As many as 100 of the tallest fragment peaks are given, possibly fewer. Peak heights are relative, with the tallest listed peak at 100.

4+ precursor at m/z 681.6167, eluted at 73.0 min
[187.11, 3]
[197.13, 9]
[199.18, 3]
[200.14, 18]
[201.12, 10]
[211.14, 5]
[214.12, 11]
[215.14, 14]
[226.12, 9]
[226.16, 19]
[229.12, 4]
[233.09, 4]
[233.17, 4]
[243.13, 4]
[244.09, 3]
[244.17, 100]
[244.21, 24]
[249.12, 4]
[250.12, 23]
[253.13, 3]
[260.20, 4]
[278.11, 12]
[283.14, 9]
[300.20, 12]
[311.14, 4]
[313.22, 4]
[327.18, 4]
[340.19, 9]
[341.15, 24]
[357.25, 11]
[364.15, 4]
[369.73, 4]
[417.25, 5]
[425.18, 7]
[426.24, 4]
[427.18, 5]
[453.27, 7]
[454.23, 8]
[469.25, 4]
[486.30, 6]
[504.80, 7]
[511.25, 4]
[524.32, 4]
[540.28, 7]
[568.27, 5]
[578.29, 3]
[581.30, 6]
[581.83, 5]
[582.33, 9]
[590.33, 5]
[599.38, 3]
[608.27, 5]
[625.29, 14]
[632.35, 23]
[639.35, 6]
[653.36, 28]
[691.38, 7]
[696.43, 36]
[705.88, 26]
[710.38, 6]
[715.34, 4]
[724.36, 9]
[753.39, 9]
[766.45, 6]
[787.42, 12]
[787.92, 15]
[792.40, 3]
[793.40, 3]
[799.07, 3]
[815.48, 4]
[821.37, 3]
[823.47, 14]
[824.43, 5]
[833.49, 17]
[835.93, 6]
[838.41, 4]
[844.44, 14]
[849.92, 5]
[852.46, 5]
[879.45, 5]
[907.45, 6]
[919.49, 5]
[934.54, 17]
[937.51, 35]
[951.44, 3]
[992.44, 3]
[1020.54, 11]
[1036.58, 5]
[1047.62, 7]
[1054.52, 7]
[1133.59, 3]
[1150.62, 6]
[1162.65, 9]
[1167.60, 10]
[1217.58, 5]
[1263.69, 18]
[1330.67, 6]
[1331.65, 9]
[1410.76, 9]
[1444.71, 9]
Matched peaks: 197.13 b4-NH3++; 200.14 int AK; 201.12 int DI-CO; 211.14 int PI; 214.12 int NV; 215.14 int LT; 226.12 int PGA; 226.16 y2-H2O; 229.12 int DI; 243.13 int IE; 244.09 int GAD; 244.17 y2; 249.12 int FT; 250.12 int NY-CO; 278.11 int NY; 283.14 int YF-CO; 311.14 int YF; 313.22 b3; 327.18 b7++; 340.19 int PIE; 341.15 int PGAD; 357.25 y3; 364.15 int FTD; 417.25 y7++; 425.18 int NYF; 453.27 int PIEI; 454.23 int PGADI; 469.25 b10++; 486.30 y4; 511.25 int PGADIG; 524.32 y9++; 581.83 y10++; 599.38 y5; 632.35 y11++; 653.36 b7; 696.43 y6; 705.88 y12++; 766.45 b8; 787.42 y13++; 787.92 y13++ iso1; 815.48 y7-H2O; 823.47 b9; 833.49 y7; 835.93 y14-NH3++; 844.44 y14++; 919.49 b10-H2O; 934.54 y8; 937.51 b10; 1036.58 b11; 1047.62 y9; 1054.52 b20-NH3++; 1133.59 b12-NH3; 1150.62 b12; 1162.65 y10; 1263.69 y11; 1410.76 y12
First choice: IAKPGADIGNVNYFTDLTHPIEIPK [0.99]
Modifications: none
Mass error: +1.7 ppm
Backbone bonds with an ion: 18 of 24
Protein: NADP-dependent alcohol dehydrogenase, putative (EHI_107210, C4M162)
Observed mass: 2722.438 Da
Residues the ladder does not order: I1-K3, P4-D7, P24-K25

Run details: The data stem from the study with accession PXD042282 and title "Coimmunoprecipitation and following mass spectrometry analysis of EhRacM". The sample was prepared from Entamoeba histolytica HM-1:IMSS. The study asks which proteins bind the Rho small GTPase EhRacM, a negative regulator of macropinocytosis in Entamoeba histolytica. HA-tagged EhRacM and an empty HA vector (mock) were expressed in trophozoites, crosslinked, and immunoprecipitated with anti-HA. Three independent co-IP pairs were analysed by shotgun proteomics. Recorded for this sample: strain: HM-1:IMSS; material: trophozoites; genotype: empty vector (pEhEx-HA mock); treatment: DSP crosslinking; medium: BIS medium; extract: anti-HA co-immunoprecipitation eluate. Enzymatic digestion was performed using trypsin. Note that the instrument was Orbitrap Fusion Lumos.